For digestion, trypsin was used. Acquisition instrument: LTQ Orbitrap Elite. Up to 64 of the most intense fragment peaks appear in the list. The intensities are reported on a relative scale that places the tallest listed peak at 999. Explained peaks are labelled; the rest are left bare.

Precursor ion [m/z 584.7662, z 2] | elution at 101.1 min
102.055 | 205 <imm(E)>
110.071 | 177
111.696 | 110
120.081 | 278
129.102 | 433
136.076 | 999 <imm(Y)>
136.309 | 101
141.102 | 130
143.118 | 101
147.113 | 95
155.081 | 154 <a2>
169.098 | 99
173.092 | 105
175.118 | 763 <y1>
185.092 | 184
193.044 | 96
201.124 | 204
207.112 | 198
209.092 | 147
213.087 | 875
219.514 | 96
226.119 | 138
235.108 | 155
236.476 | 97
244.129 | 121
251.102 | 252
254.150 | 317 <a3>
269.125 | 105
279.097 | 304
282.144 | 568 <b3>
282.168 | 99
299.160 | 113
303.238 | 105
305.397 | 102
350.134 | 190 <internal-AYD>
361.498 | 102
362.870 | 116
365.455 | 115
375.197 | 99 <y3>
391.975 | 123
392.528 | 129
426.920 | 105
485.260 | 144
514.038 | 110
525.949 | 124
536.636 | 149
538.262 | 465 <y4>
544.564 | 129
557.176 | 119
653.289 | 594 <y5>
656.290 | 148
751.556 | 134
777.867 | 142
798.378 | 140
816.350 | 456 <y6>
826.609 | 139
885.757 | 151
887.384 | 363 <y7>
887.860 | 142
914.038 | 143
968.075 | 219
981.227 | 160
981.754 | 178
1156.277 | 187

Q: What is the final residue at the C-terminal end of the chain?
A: Arginine, R.

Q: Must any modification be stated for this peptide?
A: Yes. Modification(s): cyclisation to pyroglutamate on the N-terminus.

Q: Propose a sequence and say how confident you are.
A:
1. [Gln->pyro-Glu]-QAVAYDYAER - 0.99